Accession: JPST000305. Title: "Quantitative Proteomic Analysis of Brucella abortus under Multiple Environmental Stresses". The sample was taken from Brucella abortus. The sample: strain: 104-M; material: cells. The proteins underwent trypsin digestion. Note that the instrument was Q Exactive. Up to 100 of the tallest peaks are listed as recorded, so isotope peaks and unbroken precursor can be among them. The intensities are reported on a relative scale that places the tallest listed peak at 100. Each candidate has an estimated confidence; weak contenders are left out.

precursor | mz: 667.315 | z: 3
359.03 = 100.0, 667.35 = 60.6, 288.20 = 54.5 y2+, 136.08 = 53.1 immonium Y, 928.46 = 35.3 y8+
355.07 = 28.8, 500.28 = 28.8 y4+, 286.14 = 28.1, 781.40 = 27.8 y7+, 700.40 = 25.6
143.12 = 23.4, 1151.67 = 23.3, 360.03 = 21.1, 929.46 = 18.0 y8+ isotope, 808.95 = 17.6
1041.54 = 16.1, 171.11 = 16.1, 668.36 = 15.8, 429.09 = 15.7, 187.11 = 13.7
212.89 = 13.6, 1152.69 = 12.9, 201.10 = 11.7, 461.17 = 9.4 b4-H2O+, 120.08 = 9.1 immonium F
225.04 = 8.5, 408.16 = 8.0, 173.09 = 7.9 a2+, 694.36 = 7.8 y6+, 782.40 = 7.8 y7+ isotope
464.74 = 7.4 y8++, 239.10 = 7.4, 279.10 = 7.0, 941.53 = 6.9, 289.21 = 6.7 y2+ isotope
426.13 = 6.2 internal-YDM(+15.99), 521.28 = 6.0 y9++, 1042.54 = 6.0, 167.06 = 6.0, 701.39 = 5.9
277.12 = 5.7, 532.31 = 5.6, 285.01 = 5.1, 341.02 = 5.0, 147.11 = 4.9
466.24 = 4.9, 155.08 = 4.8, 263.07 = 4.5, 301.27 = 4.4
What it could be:
1. EAYDM(+15.99)YGILFSGHPDLR | 90%
Modified residues: oxidation on M5
Elemental formula: C90H130N22O28S
Calculated mass: 1998.9146 Da
Protein match: NADH-quinone oxidoreductase subunit C (nuoC, Q57DU9)